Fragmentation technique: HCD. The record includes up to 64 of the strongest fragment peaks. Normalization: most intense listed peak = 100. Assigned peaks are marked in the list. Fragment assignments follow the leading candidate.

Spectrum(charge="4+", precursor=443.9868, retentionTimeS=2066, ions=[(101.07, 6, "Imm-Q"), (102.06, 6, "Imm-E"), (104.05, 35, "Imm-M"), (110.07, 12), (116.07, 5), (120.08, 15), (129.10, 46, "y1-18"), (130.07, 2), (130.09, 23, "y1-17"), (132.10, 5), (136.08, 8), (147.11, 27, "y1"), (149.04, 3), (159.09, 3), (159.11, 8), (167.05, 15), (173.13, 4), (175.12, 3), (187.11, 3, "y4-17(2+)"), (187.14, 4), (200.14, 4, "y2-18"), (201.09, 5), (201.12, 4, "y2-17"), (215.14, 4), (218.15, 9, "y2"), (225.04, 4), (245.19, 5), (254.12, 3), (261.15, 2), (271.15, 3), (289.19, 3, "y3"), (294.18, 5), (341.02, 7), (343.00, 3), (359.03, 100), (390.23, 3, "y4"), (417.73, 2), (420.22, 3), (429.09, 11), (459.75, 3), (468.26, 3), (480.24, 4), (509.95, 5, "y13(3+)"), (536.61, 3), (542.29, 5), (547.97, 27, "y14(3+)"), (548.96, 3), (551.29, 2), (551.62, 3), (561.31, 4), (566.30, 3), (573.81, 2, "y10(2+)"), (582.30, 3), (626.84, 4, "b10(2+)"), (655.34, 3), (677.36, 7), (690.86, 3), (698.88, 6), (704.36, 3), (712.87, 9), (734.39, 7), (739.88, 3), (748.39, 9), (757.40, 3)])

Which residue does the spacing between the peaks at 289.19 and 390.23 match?
It works out to 101.04, which fits threonine (T) (residue mass 101.05).

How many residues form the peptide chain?
The peptide has 15 residues.

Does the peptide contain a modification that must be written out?
No modifications to list.

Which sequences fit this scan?
1. MNRPQNLRLEMTAAK, 99%